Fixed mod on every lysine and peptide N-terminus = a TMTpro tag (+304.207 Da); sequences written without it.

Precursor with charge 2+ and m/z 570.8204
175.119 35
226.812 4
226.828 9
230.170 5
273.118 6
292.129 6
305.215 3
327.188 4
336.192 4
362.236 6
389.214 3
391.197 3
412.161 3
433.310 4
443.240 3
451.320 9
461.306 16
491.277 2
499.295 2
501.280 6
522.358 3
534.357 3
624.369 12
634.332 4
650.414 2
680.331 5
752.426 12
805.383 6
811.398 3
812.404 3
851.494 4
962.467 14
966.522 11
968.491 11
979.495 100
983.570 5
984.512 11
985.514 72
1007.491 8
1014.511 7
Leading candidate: GVYQVDR [99%]
PTMs: only the fixed ones
Calculated monoisotopic mass: 1139.6260 Da
Explained intensity: 28%
Cleavages seen: 6 of 6
From protein: SH3b domain-containing protein (Bd0886, Q6MPG8)
Location: 388-394
Taxon: Bdellovibrio bacteriovorus
Measured neutral mass: 1139.626 Da
Order not shown by the fragments: none
Marked peaks:
- y1, 175.12
- y3, 389.21
- y5, 680.33
- b1, 362.24
- b2, 461.31
- b3, 624.37
- b4, 752.43
- b5, 851.49
- b6, 966.52
- y2-NH3, 273.12
- a2, 433.31
- internal-VYQ, 391.20
- whole tag, 305.22

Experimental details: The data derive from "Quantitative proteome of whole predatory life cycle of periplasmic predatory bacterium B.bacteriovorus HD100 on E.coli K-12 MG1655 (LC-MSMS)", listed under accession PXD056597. The origin of the sample is Bdellovibrio bacteriovorus HD100. Conditions of this sample: strain: HD100 and K-12 MG1655; material: cell pellet; genotype: wild type; medium: Ca/HEPES buffer. Proteins were subjected to digestion with trypsin. Mass spectrometer: Orbitrap Fusion Lumos.